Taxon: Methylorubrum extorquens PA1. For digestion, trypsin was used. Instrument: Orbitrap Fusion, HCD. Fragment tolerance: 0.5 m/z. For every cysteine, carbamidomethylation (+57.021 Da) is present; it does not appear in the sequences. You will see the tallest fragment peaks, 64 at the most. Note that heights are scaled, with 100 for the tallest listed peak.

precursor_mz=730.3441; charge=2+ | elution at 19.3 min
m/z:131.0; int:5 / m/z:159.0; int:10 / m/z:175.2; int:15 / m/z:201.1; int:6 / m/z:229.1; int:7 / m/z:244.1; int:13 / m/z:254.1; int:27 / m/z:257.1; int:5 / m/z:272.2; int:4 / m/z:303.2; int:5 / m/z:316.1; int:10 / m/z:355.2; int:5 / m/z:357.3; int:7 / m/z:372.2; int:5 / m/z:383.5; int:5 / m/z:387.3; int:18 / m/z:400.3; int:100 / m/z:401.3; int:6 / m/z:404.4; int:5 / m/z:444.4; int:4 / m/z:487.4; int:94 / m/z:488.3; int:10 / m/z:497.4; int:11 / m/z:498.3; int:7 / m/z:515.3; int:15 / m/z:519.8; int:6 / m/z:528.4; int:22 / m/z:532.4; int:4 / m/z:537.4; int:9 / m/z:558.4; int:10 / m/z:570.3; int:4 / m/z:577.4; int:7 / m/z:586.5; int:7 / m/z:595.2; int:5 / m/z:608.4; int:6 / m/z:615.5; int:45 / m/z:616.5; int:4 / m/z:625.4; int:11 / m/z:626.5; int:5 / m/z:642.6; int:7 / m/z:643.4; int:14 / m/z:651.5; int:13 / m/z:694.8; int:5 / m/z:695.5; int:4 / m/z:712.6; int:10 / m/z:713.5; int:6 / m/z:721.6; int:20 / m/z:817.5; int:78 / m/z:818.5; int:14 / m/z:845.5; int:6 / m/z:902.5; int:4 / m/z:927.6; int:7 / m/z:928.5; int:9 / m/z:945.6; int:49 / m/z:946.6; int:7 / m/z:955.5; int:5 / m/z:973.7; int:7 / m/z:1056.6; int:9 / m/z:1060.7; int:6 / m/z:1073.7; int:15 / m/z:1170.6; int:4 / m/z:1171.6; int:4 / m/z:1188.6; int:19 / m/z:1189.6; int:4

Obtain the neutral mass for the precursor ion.
1458.674 Da; that is (m/z − 1.00728) times 2.

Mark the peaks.
y1 +R = 175.2 | y2 +Q = 303.2 | y3 +P = 400.3 | y4 +S = 487.4 | y5 +A = 558.4 | y6 +G = 615.5 | y8 +SD = 817.5 | y9 +Q = 945.6 | y10 +Q = 1073.7 | y10^2+ = 537.4 | y11 +D = 1188.6 | y12^2+ +L = 651.5 | y13^2+ +S = 694.8 | b3 +ASL = 272.2 | b4 +D = 387.3 | b5 +Q = 515.3 | b6 +Q = 643.4 | b8 +SD = 845.5 | b9 +G = 902.5 | b10 +A = 973.7 | b11 +S = 1060.7 | y9-18 = 927.6 | y9-17 = 928.5 | y10-17 = 1056.6 | y10-18^2+ = 528.4 | y11-18 = 1170.6 | y11-17 = 1171.6 | b3-18 = 254.1 | b5-18 = 497.4 | b6-18 = 625.4 | b10-18 = 955.5 | parent-18^2+ = 721.6 | y3 isotope = 401.3 | y4 isotope = 488.3 | y6 isotope = 616.5 | b6-18 isotope = 626.5 | y8 isotope = 818.5 | y9 isotope = 946.6 | y11 isotope = 1189.6

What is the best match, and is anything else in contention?
ASLDQQSDGASPQR, near certain, 99%

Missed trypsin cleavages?
No missed cleavages.